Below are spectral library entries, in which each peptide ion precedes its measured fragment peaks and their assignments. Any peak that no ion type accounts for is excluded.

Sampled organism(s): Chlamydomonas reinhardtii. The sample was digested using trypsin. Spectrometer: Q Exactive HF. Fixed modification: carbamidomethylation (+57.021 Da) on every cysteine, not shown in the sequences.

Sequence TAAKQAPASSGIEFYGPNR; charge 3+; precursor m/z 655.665
(136.076,20) immonium Y
(173.092,21) b2
(175.119,40) y1
(200.139,24) internal-AK
(272.135,18) y2-NH3
(289.161,59) y2
(369.187,38) y3-NH3
(386.215,84) y3
(426.207,72) y4-NH3
(443.235,352) y4
(476.747,39) b11-H2O++
(571.319,207) b6
(589.275,39) y5-NH3
(606.299,444) y5
(640.303,19) y12-H2O++
(736.347,22) y6-NH3
(739.404,104) b8
(753.368,767) y6
(790.382,545) b16++
(864.388,158) y7-H2O
(882.409,1000) y7
(970.495,391) b11
(995.490,85) y8
(1052.507,289) y9
(1139.541,196) y10
(1226.568,90) y11
Probability: 99%

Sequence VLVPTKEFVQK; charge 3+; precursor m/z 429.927
(120.081,58) immonium F
(129.103,129) y1-H2O
(130.087,50) y1-NH3
(147.113,67) y1
(185.165,428) a2
(213.160,322) b2
(258.144,98) y2-NH3
(275.171,43) y2
(456.247,66) internal-PTKE
(488.776,1000) y8++
(521.307,182) y4
(632.350,145) y5-H2O
(650.353,323) y5
(702.385,407) internal-PTKEFV
(778.445,670) y6
(879.501,982) y7
(976.552,904) y8
Probability: 99%

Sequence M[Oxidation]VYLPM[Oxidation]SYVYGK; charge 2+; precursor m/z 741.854
(129.102,27) y1-H2O
(136.076,47) immonium Y
(147.113,27) y1
(204.135,40) y2
(219.116,258) a2
(247.111,118) b2
(346.176,103) b3-CH4SO
(350.172,38) y3-NH3
(367.199,91) y3
(410.175,491) b3
(466.265,51) y4
(716.367,86) y6
(863.398,108) y7
(896.458,1000) y8-CH4SO
(960.440,511) y8
(1009.538,170) y9-CH4SO
Probability: 99%